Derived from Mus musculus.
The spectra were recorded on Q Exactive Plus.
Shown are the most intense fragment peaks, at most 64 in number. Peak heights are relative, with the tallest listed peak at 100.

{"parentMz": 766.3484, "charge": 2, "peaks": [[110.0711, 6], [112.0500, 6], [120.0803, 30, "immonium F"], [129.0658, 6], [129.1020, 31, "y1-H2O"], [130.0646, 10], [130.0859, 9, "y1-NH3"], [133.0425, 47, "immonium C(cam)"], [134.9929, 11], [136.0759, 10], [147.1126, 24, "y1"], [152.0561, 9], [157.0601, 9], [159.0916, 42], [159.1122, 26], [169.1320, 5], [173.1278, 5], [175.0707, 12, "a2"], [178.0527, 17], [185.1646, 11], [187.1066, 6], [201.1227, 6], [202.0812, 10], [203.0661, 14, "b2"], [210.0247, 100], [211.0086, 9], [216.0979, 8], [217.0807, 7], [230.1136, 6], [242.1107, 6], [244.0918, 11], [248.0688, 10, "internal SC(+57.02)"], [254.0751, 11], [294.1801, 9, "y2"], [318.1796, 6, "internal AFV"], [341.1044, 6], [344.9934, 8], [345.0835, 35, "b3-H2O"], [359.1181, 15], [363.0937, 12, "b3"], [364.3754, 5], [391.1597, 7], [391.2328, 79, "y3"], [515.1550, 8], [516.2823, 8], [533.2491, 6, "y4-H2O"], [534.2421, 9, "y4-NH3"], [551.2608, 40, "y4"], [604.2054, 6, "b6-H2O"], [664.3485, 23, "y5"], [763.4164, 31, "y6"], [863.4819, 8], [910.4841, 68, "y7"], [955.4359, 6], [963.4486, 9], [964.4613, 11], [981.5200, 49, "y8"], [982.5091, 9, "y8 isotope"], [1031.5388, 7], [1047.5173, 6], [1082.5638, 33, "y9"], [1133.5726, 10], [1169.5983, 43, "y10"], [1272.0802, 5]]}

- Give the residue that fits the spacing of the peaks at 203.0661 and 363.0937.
  The spacing comes out at 160.0276. That corresponds to cysteine (C) with carbamidomethylation, residue mass 160.0306.

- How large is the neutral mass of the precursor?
  Applying (m/z − 1.00728) × 2 yields 1530.682 Da.

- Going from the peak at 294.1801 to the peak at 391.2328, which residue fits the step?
  Delta = 97.0527; match: proline (P) (residue mass 97.0528).

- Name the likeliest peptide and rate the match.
  1. DSC(+57.02)STAFVLC(+57.02)PFK 99%

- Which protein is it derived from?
  TNF receptor-associated factor 4 (Traf4, Q61382), residues 241 to 253.